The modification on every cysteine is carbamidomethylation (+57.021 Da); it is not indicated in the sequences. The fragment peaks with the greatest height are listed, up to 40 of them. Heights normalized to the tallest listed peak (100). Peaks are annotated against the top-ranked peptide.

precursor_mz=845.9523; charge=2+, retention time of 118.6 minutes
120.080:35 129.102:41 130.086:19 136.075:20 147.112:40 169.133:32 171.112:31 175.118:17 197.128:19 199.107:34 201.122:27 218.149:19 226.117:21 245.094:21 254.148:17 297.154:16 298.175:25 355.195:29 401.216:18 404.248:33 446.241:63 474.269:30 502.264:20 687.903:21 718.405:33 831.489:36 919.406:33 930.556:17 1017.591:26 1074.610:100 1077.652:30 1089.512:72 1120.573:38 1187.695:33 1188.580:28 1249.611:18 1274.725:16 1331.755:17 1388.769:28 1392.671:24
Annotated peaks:
147.11,y_1 +K
404.25,y_4 +SGI
718.41,y_7 +NSI
831.49,y_8 +I
930.56,y_9 +V
1017.59,y_10 +S
1074.61,y_11 +G
1187.70,y_12 +L
1274.73,y_13 +S
1331.76,y_14 +G
1388.77,y_15 +G
129.10,y_1-H2O
130.09,y_1-NH3
Sequences that fit: {"SSQGGSLGSVINSISGIK": 0.99}
Mods: none
Elemental formula: C70H123N21O27
Intensity explained: 37%
Backbone bonds with an ion: 11 of 17
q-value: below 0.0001
Organism: Sparus aurata
Precursor neutral mass: 1689.890 Da
Likely also present: TPVGFVGLGNMGNPMAK, charge 2, m/z 845.43; its peaks: b_2 199.11, y_2 218.15, b_3 298.18, b_4 355.20, y_4 446.24, b_5 502.26, y_9 919.41, y_11 1089.51, y_12 1188.58, y_14 1392.67

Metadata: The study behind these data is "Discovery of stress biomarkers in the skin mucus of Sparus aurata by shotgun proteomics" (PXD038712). Taxonomy: Sparus aurata. Experimental condition: material: skin mucus; treatment: hypoxia. Digestion enzyme: trypsin. Acquired on Q Exactive.